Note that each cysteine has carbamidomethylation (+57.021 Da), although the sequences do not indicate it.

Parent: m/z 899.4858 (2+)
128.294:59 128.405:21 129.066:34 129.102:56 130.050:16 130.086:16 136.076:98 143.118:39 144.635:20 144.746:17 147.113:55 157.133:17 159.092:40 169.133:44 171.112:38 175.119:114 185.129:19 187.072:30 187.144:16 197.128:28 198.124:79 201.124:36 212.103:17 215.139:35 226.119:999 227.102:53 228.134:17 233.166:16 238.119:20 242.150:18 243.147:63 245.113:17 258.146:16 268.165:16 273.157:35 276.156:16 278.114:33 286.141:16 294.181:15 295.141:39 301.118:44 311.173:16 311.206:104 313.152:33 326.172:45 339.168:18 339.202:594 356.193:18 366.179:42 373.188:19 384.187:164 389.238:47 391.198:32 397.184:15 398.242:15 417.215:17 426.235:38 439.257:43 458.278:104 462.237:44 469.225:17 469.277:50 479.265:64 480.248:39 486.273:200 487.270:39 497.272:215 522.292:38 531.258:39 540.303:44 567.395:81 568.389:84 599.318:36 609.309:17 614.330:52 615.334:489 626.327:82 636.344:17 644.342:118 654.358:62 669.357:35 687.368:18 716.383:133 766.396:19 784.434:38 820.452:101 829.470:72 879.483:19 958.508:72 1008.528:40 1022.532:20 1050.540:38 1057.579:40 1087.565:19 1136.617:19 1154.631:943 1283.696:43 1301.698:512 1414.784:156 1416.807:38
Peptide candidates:
1) ASPQIFPVELTPELEK (confident, 99%)
Mods: none
Precursor mass error: +0.6 ppm
Share of listed intensity explained: 75%
Bond coverage: 12 of 15
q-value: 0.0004
Order taken from the database: A1-S2, P3-Q4, P12-E13
Peak identities: [(147.11, "y1"), (276.16, "y2"), (389.24, "y3"), (615.33, "y5"), (716.38, "y6"), (829.47, "y7"), (958.51, "y8"), (1057.58, "y9"), (1154.63, "y10"), (1301.70, "y11"), (1414.78, "y12"), (820.45, "y14^2+"), (384.19, "b4"), (497.27, "b5"), (644.34, "b6"), (129.10, "y1-H2O"), (130.09, "y1-NH3"), (258.15, "y2-H2O"), (1136.62, "y10-H2O"), (1283.70, "y11-H2O"), (238.12, "b3-H2O"), (366.18, "b4-H2O"), (479.27, "b5-H2O"), (480.25, "b5-NH3"), (626.33, "b6-H2O"), (228.13, "a3"), (356.19, "a4"), (469.28, "a5"), (169.13, "PV-CO internal"), (187.14, "LT-CO internal"), (197.13, "PV internal"), (198.12, "PQ-CO internal"), (215.14, "LT internal"), (226.12, "PQ internal"), (227.10, "PE internal"), (242.15, "QI internal"), (295.14, "SPQ-H2O internal"), (313.15, "SPQ internal"), (326.17, "PVE internal"), (339.20, "PQI internal"), (426.24, "SPQI internal"), (439.26, "PVEL internal"), (486.27, "PQIF internal"), (540.30, "PVELT internal")]

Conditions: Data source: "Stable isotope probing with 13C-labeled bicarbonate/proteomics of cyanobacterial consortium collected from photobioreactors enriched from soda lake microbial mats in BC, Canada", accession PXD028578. Origin (species): Phormidium sp. OSCR. The protein sample was treated with trypsin for digestion. Acquisition: HCD on Q Exactive.